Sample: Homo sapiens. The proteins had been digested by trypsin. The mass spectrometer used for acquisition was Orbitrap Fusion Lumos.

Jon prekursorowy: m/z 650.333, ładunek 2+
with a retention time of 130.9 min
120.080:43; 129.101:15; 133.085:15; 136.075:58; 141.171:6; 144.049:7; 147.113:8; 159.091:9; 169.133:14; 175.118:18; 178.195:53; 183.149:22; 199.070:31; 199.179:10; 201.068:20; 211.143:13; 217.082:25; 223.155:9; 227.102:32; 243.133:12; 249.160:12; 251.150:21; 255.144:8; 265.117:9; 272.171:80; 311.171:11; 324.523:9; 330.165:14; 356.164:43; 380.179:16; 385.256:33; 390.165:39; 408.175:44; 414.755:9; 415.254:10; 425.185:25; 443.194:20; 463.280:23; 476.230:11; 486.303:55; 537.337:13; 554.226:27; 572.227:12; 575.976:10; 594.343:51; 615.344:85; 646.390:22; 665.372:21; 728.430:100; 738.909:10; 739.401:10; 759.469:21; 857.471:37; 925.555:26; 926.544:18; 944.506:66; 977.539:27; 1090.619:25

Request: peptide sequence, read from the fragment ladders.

Precursor (2+) at m/z 650.333: neutral mass 1298.651 Da.

y series, C-terminal residue first, counted from water plus a proton (19.018):
y1 175.118: +156.100 = R
y2 272.171: +97.053 = P
y3 385.256: +113.085 = L/I
y4 486.303: +101.047 = T
y5 615.344: +129.041 = E
y6 728.430: +113.086 = L/I
y7 857.471: +129.041 = E
y8 944.506: +87.035 = S
Last y ion to MH+: 355.15 = a stretch of undetermined residues

b ladder, read from the N-terminal end, beginning with a proton (1.007):
b? 356.164: +355.157 = a stretch of undetermined residues
b? 443.194: +87.030 = S

What the steps support is [355.157 Da]SELETLPR; they leave the rest open. Read L as L or I.

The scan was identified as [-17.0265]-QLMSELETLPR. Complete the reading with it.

355.157: [-17.0265]-QLM, 355.157 by calculation
The whole peptide comes to 1298.654 Da, against 1298.651 measured.

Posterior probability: 0.99
Fragment assignments:
ion	m/z
y(1)	175.118
y(2)	272.171
y(3)	385.256
y(4)	486.303
y(5)	615.344
y(6)	728.430
y(7)	857.471
y(8)	944.506
b(3)	356.164
b(4)	443.194
y(2)-NH3	255.144
b(4)-H2O	425.185
b(5)-H2O	554.226
int. LP-CO	183.149
int. SE-H2O	199.070
int. LP	211.143
int. SE	217.082
int. EL	243.133
int. SEL	330.165